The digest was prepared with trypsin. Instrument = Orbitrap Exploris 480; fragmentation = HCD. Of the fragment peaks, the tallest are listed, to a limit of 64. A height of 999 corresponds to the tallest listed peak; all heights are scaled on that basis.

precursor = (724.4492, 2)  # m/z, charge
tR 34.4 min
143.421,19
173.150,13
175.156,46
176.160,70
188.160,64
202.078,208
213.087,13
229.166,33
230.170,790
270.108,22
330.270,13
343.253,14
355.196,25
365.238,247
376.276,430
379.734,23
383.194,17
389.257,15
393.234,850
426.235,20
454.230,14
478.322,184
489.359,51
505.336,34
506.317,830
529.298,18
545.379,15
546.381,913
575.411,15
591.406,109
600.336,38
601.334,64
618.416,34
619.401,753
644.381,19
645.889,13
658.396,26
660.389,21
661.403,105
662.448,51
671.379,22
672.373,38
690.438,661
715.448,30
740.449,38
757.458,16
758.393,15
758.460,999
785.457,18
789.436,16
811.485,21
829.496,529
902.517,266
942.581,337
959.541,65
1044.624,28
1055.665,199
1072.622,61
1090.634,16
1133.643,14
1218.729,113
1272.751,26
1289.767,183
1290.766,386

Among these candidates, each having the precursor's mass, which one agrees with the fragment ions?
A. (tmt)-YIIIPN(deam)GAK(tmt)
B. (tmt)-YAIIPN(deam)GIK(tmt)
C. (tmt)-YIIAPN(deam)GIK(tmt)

Final answer: C, (tmt)-YIIAPN(deam)GIK(tmt). How many b and y ions match? 8 for A, 12 for B and 16 for C.

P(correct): 0.99
Ion assignments: 758.460 (y5), 546.381 (y3), 393.234 (b1), 506.317 (b2), 230.170 (intact tag), 619.401 (b3), 690.438 (b4), 829.496 (y6), 376.276 (y1), 942.581 (y7), 902.517 (b6), 365.238 (a1), 1055.665 (y8), 478.322 (a2), 591.406 (a3), 661.403 (y4), 959.541 (b7), 1072.622 (b8), 489.359 (y2), 715.448 (precursor-H2O(2+)), 1044.624 (a8), 379.734 (y5(2+)), 270.108 (PN(deam)G internal), 644.381 (y4-NH3), 383.194 (PN(deam)GI internal), 213.087 (PN(deam) internal)